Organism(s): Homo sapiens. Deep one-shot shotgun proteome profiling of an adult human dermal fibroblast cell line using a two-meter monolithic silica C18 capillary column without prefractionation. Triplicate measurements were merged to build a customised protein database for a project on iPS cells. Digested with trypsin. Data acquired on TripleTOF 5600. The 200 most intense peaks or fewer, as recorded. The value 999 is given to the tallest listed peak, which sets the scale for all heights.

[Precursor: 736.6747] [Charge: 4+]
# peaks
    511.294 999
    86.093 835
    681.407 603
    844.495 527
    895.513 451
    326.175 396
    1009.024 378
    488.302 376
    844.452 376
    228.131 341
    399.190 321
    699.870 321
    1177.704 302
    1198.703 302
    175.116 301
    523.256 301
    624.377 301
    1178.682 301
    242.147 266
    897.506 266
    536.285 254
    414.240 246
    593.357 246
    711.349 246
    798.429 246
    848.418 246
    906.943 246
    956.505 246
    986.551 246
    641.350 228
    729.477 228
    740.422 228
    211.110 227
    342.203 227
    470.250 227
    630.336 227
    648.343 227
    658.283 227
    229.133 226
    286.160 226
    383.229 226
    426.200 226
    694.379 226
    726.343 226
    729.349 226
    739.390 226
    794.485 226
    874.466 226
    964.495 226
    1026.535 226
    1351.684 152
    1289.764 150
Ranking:
1. LQETSVAPFALPTVSLLPAITLGLPAPAR - 0.90
PTMs: none
Chemical formula: C137H227N33O38
Monoisotopic mass: 2942.6845 Da
Precursor mass error: -5.0 ppm
Matched intensity: 34%
Residues the ladder does not order: L1-Q2, E3-L16, L17-I20, A26-A28
Assignments:
y1	175.12
y4	414.24
y5	511.29
y6	624.38
y7	681.41
y8	794.49
y9	895.51
y13	1289.76
b2	242.15
y3-17	326.18
b7-18	711.35
b10-18	1026.54
imm. L/I	86.09